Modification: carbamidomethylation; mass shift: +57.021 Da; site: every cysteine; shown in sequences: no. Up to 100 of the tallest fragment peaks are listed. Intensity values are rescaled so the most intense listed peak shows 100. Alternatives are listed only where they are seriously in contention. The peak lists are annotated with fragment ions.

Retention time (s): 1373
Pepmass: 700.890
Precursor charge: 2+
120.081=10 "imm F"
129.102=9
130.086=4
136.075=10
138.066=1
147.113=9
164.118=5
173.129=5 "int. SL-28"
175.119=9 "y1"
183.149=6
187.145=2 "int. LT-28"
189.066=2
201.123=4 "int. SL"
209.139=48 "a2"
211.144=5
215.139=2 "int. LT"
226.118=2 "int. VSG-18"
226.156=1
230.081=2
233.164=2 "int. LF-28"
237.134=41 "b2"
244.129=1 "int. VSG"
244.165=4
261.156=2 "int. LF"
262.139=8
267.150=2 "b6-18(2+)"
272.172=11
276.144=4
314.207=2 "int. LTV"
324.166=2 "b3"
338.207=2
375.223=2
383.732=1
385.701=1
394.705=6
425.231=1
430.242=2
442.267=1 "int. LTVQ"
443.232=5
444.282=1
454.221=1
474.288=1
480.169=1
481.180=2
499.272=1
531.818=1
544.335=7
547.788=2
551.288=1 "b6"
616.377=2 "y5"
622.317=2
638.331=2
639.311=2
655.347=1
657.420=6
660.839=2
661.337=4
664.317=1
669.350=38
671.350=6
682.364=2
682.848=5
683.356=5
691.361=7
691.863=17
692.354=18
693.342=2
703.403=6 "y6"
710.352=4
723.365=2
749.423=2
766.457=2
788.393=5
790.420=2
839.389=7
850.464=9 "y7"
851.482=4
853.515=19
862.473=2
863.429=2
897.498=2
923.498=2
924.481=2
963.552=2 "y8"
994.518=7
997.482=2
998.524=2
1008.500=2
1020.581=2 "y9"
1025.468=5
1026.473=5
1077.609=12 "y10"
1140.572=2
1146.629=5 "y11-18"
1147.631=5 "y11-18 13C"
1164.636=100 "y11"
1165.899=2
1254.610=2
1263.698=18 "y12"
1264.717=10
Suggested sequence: HVSGGLFSLTVQR (prob. 0.90)
Modifications: none
Elemental formula: C62H101N19O18
Protein match: Immunoglobulin superfamily member 3 (IGSF3, O75054)
Protein positions: 759-771
Species: Homo sapiens
Neutral mass: 1399.765 Da
Order taken from the database: L9-Q12

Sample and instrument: The specimen is from Homo sapiens. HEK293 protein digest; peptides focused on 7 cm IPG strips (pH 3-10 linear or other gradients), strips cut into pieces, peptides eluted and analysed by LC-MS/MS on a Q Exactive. Conditions of this sample: run type: fraction series; strain: HEK293; material: cells; fraction: 19. The proteins had been digested by trypsin. Fragmentation method: HCD.